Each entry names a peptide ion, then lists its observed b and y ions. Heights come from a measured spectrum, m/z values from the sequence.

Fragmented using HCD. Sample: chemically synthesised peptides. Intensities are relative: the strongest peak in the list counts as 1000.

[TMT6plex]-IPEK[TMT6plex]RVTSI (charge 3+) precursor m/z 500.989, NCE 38
m/z 132.102 I 91 id y1+;
m/z 219.134 I 182 id y2+;
m/z 343.254 I 818 id b1+;
m/z 463.807 I 273 id b4++;
m/z 466.808 I 727 id y6++;
m/z 569.350 I 273 id b3+;
m/z 579.856 I 1000 id y8++

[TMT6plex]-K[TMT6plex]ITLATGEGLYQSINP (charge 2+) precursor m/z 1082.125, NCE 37
m/z 116.071 I 20 id y1+;
m/z 230.114 I 30 id y2+;
m/z 587.428 I 110 id b1+;
m/z 636.900 I 240 id b8++;
m/z 665.411 I 1000 id b9++;
m/z 700.512 I 70 id b2+;
m/z 721.953 I 550 id b10++;
m/z 801.560 I 70 id b3+;
m/z 803.484 I 180 id b11++;
m/z 867.514 I 100 id b12++;
m/z 911.030 I 40 id b13++;
m/z 914.644 I 110 id b4+;
m/z 985.681 I 140 id b5+;
m/z 1086.729 I 60 id b6+;
m/z 1143.750 I 40 id b7+;
m/z 1272.793 I 70 id b8+;
m/z 1329.814 I 100 id b9+;
m/z 1442.898 I 80 id b10+;
m/z 1605.962 I 10 id b11+

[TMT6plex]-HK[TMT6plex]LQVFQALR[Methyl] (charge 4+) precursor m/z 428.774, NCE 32
m/z 184.118 I 50 id b1++;
m/z 189.135 I 120 id y1+;
m/z 279.862 I 30 id b3+++;
m/z 302.219 I 60 id y2+;
m/z 322.548 I 280 id b4+++;
m/z 355.571 I 20 id b5+++;
m/z 362.747 I 320 id b2++;
m/z 367.229 I 30 id b1+;
m/z 373.256 I 250 id y3+;
m/z 419.289 I 450 id b3++;
m/z 483.318 I 1000 id b4++;
m/z 501.314 I 360 id y4+;
m/z 532.853 I 350 id b5++;
m/z 606.387 I 60 id b6++;
m/z 648.383 I 190 id y5+;
m/z 747.451 I 40 id y6+

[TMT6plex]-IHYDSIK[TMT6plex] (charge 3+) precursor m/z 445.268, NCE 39
m/z 240.660 I 290 id b2++;
m/z 322.192 I 50 id b3++;
m/z 343.254 I 810 id b1+;
m/z 376.276 I 1000 id y1+;
m/z 379.705 I 550 id b4++;
m/z 423.221 I 100 id b5++;
m/z 480.313 I 950 id b2+;
m/z 489.360 I 240 id y2+;
m/z 576.392 I 440 id y3+;
m/z 643.377 I 20 id b3+;
m/z 691.419 I 250 id y4+;
m/z 758.403 I 60 id b4+;
m/z 845.435 I 30 id b5+;
m/z 854.482 I 40 id y5+

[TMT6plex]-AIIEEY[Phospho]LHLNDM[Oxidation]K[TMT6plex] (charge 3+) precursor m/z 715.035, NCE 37
m/z 301.207 I 400 id b1+;
m/z 376.276 I 380 id y1+;
m/z 376.694 I 10 id y4++;
m/z 414.291 I 540 id b2+;
m/z 501.766 I 210 id y6++;
m/z 523.311 I 240 id y2+;
m/z 527.375 I 470 id b3+;
m/z 558.308 I 20 id y7++;
m/z 638.338 I 140 id y3+;
m/z 639.820 I 1000 id b8++;
m/z 656.418 I 430 id b4+;
m/z 679.823 I 30 id y8++;
m/z 696.362 I 190 id b9++;
m/z 744.344 I 30 id y9++;
m/z 752.381 I 390 id y4+;
m/z 753.384 I 290 id b10++;
m/z 785.461 I 750 id b5+;
m/z 810.897 I 180 id b11++;
m/z 865.465 I 230 id y5+;
m/z 921.949 I 20 id y12++;
m/z 1002.524 I 40 id y6+;
m/z 1028.490 I 720 id b6+;
m/z 1115.608 I 30 id y7+;
m/z 1141.574 I 610 id b7+;
m/z 1278.633 I 20 id b8+

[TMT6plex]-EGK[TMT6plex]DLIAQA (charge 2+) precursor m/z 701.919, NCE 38
m/z 218.114 I 40 id y2+;
m/z 289.151 I 30 id y3+;
m/z 359.213 I 80 id b1+;
m/z 416.234 I 10 id b2+;
m/z 444.763 I 1000 id b4++;
m/z 501.305 I 560 id b5++;
m/z 557.847 I 610 id b6++;
m/z 593.366 I 470 id b7++;
m/z 657.395 I 280 id b8++;
m/z 888.519 I 70 id b4+;
m/z 1001.603 I 50 id b5+;
m/z 1044.625 I 30 id y8+;
m/z 1114.687 I 40 id b6+;
m/z 1185.724 I 30 id b7+

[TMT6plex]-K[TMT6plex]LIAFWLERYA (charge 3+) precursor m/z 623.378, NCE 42
m/z 253.118 I 160 id y2+;
m/z 294.218 I 1000 id b1++;
m/z 350.760 I 920 id b2++;
m/z 407.302 I 730 id b3++;
m/z 409.219 I 310 id y3+;
m/z 442.820 I 820 id b4++;
m/z 516.354 I 860 id b5++;
m/z 538.262 I 140 id y4+;
m/z 587.428 I 190 id b1+;
m/z 609.394 I 400 id b6++;
m/z 651.346 I 270 id y5+;
m/z 665.936 I 150 id b7++;
m/z 837.425 I 280 id y6+;
m/z 984.494 I 290 id y7+;
m/z 1055.531 I 490 id y8+;
m/z 1168.615 I 170 id y9+

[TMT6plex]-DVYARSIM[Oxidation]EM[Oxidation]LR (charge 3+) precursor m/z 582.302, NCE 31
m/z 175.119 I 1000 id y1+;
m/z 345.197 I 667 id b1+;
m/z 417.737 I 667 id b5++;
m/z 444.266 I 333 id b2+;
m/z 607.329 I 667 id b3+;
m/z 655.834 I 667 id b9++;
m/z 729.352 I 333 id b10++

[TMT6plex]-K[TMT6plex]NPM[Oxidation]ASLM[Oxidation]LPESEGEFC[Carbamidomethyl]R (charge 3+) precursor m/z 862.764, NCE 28
m/z 175.119 I 50 id y1+;
m/z 294.218 I 20 id b1++;
m/z 335.150 I 20 id y2+;
m/z 351.239 I 120 id b2++;
m/z 473.283 I 100 id b4++;
m/z 482.218 I 110 id y3+;
m/z 508.802 I 160 id b5++;
m/z 552.318 I 220 id b6++;
m/z 555.730 I 340 id y9++;
m/z 587.428 I 40 id b1+;
m/z 608.860 I 420 id b7++;
m/z 612.272 I 110 id y10++;
m/z 668.282 I 170 id y5+;
m/z 682.378 I 790 id b8++;
m/z 701.471 I 60 id b2+;
m/z 738.920 I 860 id b9++;
m/z 742.331 I 20 id y12++;
m/z 797.325 I 40 id y6+;
m/z 851.967 I 130 id b11++;
m/z 884.357 I 170 id y7+;
m/z 960.005 I 50 id b13++;
m/z 1013.399 I 60 id y8+;
m/z 1053.037 I 60 id b15++;
m/z 1103.628 I 30 id b6+;
m/z 1110.452 I 1000 id y9+;
m/z 1223.536 I 160 id y10+;
m/z 1370.572 I 80 id y11+;
m/z 1476.832 I 20 id b9+

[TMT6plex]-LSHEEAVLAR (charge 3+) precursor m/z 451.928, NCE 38
m/z 175.119 I 590 id y1+;
m/z 229.658 I 10 id y4++;
m/z 246.156 I 190 id y2+;
m/z 284.176 I 1000 id b3++;
m/z 343.254 I 350 id b1+;
m/z 348.698 I 580 id b4++;
m/z 359.240 I 340 id y3+;
m/z 413.219 I 410 id b5++;
m/z 430.286 I 780 id b2+;
m/z 448.737 I 240 id b6++;
m/z 458.309 I 210 id y4+;
m/z 462.749 I 30 id y8++;
m/z 498.272 I 10 id b7++;
m/z 506.265 I 10 id y9++;
m/z 529.346 I 350 id y5+;
m/z 567.345 I 230 id b3+;
m/z 658.388 I 260 id y6+;
m/z 696.388 I 20 id b4+;
m/z 787.431 I 150 id y7+;
m/z 825.430 I 10 id b5+